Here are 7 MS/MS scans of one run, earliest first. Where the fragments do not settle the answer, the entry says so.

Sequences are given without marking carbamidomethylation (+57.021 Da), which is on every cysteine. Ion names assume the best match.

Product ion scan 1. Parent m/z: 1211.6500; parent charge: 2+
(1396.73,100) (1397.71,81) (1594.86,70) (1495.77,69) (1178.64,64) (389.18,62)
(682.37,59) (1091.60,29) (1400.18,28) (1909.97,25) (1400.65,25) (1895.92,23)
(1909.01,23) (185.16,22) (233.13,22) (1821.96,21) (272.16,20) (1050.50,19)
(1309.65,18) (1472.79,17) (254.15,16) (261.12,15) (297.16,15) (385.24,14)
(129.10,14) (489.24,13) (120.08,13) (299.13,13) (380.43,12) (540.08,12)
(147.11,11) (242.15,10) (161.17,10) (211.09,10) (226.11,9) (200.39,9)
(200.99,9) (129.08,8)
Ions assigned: 147.11 -> y1, 682.37 -> y6, 1091.60 -> y10, 1178.64 -> y11, 1396.73 -> y13, 1495.77 -> y14, 1594.86 -> y15, 1821.96 -> y18, 1909.01 -> y19, 272.16 -> b3, 385.24 -> b4, 129.10 -> y1-H2O, 254.15 -> b3-H2O, 242.15 -> int(LQ), 297.16 -> int(PAQ)
Proposed peptide: ISALQSAGVVVSMSPAQLGTTIYK with an M+1 precursor, 0.85 or ISALQ[Deamidated]SAGVVVSMSPAQLGTTIYK, 0.05
A deamidated peptide is hard to tell from a heavier isotope of the unmodified one.

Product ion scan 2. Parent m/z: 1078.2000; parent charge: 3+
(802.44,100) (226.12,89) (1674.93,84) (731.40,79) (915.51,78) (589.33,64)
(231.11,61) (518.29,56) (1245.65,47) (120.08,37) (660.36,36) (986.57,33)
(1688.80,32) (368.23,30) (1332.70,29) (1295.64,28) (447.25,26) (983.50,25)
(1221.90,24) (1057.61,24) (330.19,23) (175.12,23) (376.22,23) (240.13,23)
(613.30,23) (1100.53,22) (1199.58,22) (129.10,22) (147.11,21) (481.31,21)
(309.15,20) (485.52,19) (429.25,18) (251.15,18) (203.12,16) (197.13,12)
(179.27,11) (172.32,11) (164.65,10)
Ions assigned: 147.11 -> y1, 376.22 -> y3, 447.25 -> y4, 518.29 -> y5, 589.33 -> y6, 660.36 -> y7, 731.40 -> y8, 802.44 -> y9, 915.51 -> y10, 986.57 -> y11, 1057.61 -> y12, 1245.65 -> y14, 1332.70 -> y15, 231.11 -> b2, 330.19 -> b3, 1100.53 -> b11, 129.10 -> y1-H2O, 429.25 -> y4-H2O, 203.12 -> a2, 197.13 -> int(VP), 613.30 -> int(PTQSAQ)
Proposed peptide: MVVPTQSAQGTVIGSSPQ[Deamidated]MSGMAALAAAAAATQK, 0.55 or MVVPTQSAQGTVIGSSPQMSGMAALAAAAAATQK with an M+1 precursor, 0.10 or MVVPTQ[Deamidated]SAQGTVIGSSPQMSGMAALAAAAAATQK, 0.10 or MVVPTQSAQ[Deamidated]GTVIGSSPQMSGMAALAAAAAATQK, 0.10

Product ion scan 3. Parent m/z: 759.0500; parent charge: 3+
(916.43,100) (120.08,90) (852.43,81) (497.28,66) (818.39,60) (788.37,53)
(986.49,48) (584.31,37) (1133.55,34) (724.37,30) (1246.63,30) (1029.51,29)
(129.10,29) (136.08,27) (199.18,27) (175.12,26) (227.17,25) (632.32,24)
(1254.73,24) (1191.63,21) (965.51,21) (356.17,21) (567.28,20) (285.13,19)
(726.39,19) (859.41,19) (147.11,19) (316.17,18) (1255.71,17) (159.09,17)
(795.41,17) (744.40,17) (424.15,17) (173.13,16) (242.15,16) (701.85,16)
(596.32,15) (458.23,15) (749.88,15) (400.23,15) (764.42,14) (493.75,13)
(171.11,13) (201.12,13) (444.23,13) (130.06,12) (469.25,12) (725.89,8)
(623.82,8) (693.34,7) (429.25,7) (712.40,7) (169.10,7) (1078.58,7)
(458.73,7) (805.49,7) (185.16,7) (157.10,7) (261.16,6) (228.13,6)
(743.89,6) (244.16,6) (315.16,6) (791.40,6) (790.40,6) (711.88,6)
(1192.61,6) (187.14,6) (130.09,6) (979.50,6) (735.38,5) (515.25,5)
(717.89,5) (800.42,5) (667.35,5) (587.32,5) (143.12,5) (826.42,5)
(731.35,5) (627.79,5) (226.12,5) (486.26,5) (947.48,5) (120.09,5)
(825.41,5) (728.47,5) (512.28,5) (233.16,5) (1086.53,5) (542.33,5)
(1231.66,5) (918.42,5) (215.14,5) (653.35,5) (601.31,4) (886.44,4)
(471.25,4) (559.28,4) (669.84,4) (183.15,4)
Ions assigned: 175.12 -> y1, 400.23 -> y3, 497.28 -> y4, 584.31 -> y5, 731.35 -> y6, 788.37 -> y7, 859.41 -> y8, 916.43 -> y9, 458.73 -> y9(2+), 1029.51 -> y10, 515.25 -> y10(2+), 285.13 -> b2, 356.17 -> b3, 469.25 -> b4, 632.32 -> b5, 818.39 -> b6, 458.23 -> b7(2+), 986.49 -> b8, 493.75 -> b8(2+), 1133.55 -> b9, 567.28 -> b9(2+), 1246.63 -> b10, 623.82 -> b10(2+), 744.40 -> b13(2+), 667.35 -> y6-CH4SO, 724.37 -> y7-CH4SO, 795.41 -> y8-CH4SO, 852.43 -> y9-CH4SO, 965.51 -> y10-CH4SO, 735.38 -> b13-H2O(2+), 790.40 -> a6, 143.12 -> int(LG-CO), 169.10 -> int(PA), 171.11 -> int(LG), 199.18 -> int(LL-CO), 226.12 -> int(PQ), 227.17 -> int(LL), 233.16 -> int(FL-CO), 242.15 -> int(LGA), 261.16 -> int(FL), 316.17 -> int(PAF), 429.25 -> int(PAFL), 120.08 -> F immonium, 136.08 -> Y immonium, 159.09 -> W immonium, 791.40 -> a6 M+1
Proposed peptide: FHAIYWPAFLLGAGM[Oxidation]SPPQR, 0.99

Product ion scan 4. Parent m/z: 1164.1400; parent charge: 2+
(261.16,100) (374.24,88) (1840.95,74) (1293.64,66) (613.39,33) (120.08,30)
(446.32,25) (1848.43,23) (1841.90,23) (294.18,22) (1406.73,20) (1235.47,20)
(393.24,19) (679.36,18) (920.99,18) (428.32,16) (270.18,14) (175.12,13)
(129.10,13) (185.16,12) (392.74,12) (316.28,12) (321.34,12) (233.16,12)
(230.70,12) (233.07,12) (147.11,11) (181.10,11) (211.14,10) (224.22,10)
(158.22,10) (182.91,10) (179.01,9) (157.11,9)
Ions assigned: 147.11 -> y1, 294.18 -> y2, 393.24 -> y3, 1293.64 -> y11, 1406.73 -> y12, 1840.95 -> y16, 920.99 -> y16(2+), 261.16 -> b2, 374.24 -> b3, 129.10 -> y1-H2O, 233.16 -> a2, 211.14 -> int(IP), 679.36 -> int(PLHSLM), 120.08 -> F immonium
Proposed peptide: FLIIPLHSLMPTVNQ[Deamidated]TQVFK, 0.30 or FLIIPLHSLMPTVNQTQ[Deamidated]VFK, 0.30 or FLIIPLHSLMPTVN[Deamidated]QTQVFK, 0.25
The peaks do not settle the modification site.

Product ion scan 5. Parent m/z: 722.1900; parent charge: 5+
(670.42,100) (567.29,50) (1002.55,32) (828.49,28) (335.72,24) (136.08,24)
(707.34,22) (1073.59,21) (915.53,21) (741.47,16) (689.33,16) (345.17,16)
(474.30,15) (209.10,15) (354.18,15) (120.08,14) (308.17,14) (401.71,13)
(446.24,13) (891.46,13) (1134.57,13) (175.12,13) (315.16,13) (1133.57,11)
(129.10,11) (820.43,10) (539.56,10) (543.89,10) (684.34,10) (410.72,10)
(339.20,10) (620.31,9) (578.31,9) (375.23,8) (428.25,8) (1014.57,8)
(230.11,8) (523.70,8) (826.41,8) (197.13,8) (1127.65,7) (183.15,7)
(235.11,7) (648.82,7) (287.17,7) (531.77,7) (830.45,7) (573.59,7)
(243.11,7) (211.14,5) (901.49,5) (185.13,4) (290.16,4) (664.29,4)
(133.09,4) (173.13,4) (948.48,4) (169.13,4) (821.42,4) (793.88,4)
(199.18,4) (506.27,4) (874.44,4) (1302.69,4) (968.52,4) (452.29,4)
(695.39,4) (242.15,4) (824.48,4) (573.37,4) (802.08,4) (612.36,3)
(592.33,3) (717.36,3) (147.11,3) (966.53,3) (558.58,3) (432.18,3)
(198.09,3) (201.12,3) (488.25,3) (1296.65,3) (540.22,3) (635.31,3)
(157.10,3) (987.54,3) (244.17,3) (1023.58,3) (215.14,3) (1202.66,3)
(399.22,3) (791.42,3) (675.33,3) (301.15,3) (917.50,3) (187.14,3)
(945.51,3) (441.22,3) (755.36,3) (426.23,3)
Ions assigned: 175.12 -> y1, 375.23 -> y3, 474.30 -> y4, 573.37 -> y5, 670.42 -> y6, 335.72 -> y6(2+), 828.49 -> y8, 915.53 -> y9, 1002.55 -> y10, 1073.59 -> y11, 1302.69 -> y13, 209.10 -> b2, 308.17 -> b3, 506.27 -> b5, 620.31 -> b6, 707.34 -> b7, 354.18 -> b7(2+), 820.43 -> b8, 410.72 -> b8(2+), 891.46 -> b9, 446.24 -> b9(2+), 948.48 -> b10, 531.77 -> b11(2+), 1133.57 -> b12, 567.29 -> b12(2+), 648.82 -> b13(2+), 684.34 -> b14(2+), 592.33 -> y12-H2O(2+), 290.16 -> b3-H2O, 689.33 -> b7-H2O, 345.17 -> b7-H2O(2+), 401.71 -> b8-H2O(2+), 874.44 -> b9-NH3, 675.33 -> b14-H2O(2+), 826.41 -> b17-NH3(2+), 169.13 -> int(VP-CO), 173.13 -> int(SL-CO), 183.15 -> int(PL-CO), 185.13 -> int(LA), 187.14 -> int(LT-CO), 197.13 -> int(VP), 201.12 -> int(SL), 211.14 -> int(PL), 215.14 -> int(LT), 230.11 -> int(TQ), 235.11 -> int(AY), 242.15 -> int(LQ), 243.11 -> int(AGN), 301.15 -> int(ATQ), 315.16 -> int(NSL), 339.20 -> int(PLQ), 426.23 -> int(SPLQ), 452.29 -> int(PLQL), 136.08 -> Y immonium, 1134.57 -> b12 M+1
Proposed peptide: HAVPTNSLAGNAYALTSPLQLLATQASSSAPVVVTR with an M+1 precursor, 0.90

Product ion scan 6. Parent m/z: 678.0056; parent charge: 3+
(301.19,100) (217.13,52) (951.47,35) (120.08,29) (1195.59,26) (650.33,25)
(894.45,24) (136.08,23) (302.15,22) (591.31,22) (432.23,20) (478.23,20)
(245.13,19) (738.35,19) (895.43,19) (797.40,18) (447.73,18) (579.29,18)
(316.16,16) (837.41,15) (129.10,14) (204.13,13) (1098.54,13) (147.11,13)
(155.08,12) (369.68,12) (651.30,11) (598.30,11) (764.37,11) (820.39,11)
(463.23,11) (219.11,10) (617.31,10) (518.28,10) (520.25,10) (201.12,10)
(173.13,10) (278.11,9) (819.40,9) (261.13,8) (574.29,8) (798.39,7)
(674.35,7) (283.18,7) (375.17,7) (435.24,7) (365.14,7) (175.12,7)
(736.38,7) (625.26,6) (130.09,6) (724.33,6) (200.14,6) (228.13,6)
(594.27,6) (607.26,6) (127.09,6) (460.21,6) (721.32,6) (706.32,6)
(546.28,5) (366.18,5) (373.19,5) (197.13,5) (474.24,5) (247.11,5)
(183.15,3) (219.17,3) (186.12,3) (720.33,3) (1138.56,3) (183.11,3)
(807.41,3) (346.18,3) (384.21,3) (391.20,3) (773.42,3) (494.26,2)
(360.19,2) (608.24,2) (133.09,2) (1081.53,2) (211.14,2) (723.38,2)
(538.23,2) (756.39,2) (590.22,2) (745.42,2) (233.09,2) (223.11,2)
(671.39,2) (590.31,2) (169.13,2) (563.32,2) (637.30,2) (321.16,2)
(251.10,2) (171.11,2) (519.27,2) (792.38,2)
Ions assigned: 147.11 -> y1, 204.13 -> y2, 301.19 -> y3, 432.23 -> y4, 579.29 -> y5, 650.33 -> y6, 797.40 -> y7, 894.45 -> y8, 447.73 -> y8(2+), 951.47 -> y9, 1098.54 -> y10, 1195.59 -> y11, 598.30 -> y11(2+), 201.12 -> b2, 478.23 -> b4, 591.31 -> b5, 738.35 -> b6, 837.41 -> b7, 1081.53 -> b9, 1138.56 -> b10, 129.10 -> y1-H2O, 130.09 -> y1-NH3, 186.12 -> y2-H2O, 283.18 -> y3-H2O, 183.11 -> b2-H2O, 346.18 -> b3-H2O, 460.21 -> b4-H2O, 574.29 -> b5-NH3, 674.35 -> b6-CH4SO, 720.33 -> b6-H2O, 721.32 -> b6-NH3, 773.42 -> b7-CH4SO, 819.40 -> b7-H2O, 820.39 -> b7-NH3, 173.13 -> a2, 563.32 -> a5, 127.09 -> int(GP-CO), 155.08 -> int(GP), 169.13 -> int(VP-CO), 197.13 -> int(VP), 200.14 -> int(NI-CO), 217.13 -> int(PF-CO), 219.11 -> int(M[Oxidation]V-CO), 223.11 -> int(SY-CO), 228.13 -> int(NI), 233.09 -> int(SY-H2O), 245.13 -> int(PF), 247.11 -> int(M[Oxidation]V), 251.10 -> int(SY), 261.13 -> int(IM[Oxidation]), 278.11 -> int(YN), 302.15 -> int(PFG), 316.16 -> int(PFA), 360.19 -> int(IM[Oxidation]V), 365.14 -> int(SYN), 366.18 -> int(FAF), 373.19 -> int(GPFA), 375.17 -> int(NIM[Oxidation]), 391.20 -> int(YNI), 463.23 -> int(PFAF), 474.24 -> int(NIM[Oxidation]V), 538.23 -> int(YNIM[Oxidation]), 594.27 -> int(PFAFM), 617.31 -> int(PFGPFA), 120.08 -> F immonium, 136.08 -> Y immonium
Proposed peptide: LSYNIM[Oxidation]VPFGPFAFMPGK, 0.99

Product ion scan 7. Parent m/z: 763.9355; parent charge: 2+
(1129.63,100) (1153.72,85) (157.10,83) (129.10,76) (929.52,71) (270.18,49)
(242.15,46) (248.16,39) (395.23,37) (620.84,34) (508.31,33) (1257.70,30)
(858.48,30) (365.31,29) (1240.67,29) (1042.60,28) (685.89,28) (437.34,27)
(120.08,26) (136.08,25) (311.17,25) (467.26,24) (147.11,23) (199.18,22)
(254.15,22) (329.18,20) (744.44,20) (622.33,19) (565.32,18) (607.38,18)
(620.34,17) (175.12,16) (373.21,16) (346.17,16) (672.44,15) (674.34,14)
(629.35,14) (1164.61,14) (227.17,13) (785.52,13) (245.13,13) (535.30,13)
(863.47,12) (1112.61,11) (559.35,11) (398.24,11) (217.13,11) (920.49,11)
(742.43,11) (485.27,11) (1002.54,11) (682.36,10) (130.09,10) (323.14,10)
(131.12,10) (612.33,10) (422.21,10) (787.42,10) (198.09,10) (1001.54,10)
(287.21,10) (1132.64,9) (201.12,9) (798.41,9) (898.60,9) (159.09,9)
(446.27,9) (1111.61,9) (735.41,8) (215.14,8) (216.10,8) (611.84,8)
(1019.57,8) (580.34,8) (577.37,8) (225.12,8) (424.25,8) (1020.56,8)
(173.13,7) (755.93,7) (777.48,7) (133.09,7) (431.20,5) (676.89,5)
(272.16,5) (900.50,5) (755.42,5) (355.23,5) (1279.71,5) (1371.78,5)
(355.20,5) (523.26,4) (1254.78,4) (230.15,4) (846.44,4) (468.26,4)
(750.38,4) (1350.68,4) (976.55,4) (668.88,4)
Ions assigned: 147.11 -> y1, 248.16 -> y2, 395.23 -> y3, 508.31 -> y4, 607.38 -> y5, 744.44 -> y6, 858.48 -> y7, 929.52 -> y8, 1042.60 -> y9, 1129.63 -> y10, 565.32 -> y10(2+), 1257.70 -> y11, 629.35 -> y11(2+), 685.89 -> y12(2+), 157.10 -> b1, 270.18 -> b2, 398.24 -> b3, 485.27 -> b4, 920.49 -> b8, 1132.64 -> b10, 1279.71 -> b11, 130.09 -> y1-NH3, 230.15 -> y2-H2O, 1112.61 -> y10-NH3, 1240.67 -> y11-NH3, 620.34 -> y11-H2O(2+), 620.84 -> y11-NH3(2+), 676.89 -> y12-H2O(2+), 467.26 -> b4-H2O, 580.34 -> b5-H2O, 1001.54 -> b9-H2O, 129.10 -> a1, 755.42 -> prec-NH3(2+), 173.13 -> int(SI-CO), 198.09 -> int(QS-H2O), 201.12 -> int(SI), 216.10 -> int(QS), 242.15 -> int(LQ), 254.15 -> int(SIA-H2O), 272.16 -> int(SIA), 311.17 -> int(LQS-H2O), 323.14 -> int(ANH), 329.18 -> int(LQS), 422.21 -> int(ANHV), 120.08 -> F immonium, 755.93 -> prec-NH3(2+) M+1, 1002.54 -> b9-H2O M+1
Proposed peptide: [Carbamyl]-ILQSIANHVLFTK, 0.99

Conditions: Organism(s): Homo sapiens. Conditions of this sample: run type: fraction series; strain: HEK293; material: cells; dose: 1 mg peptide; fraction: 06. Protease: trypsin. Fragmentation was done with HCD.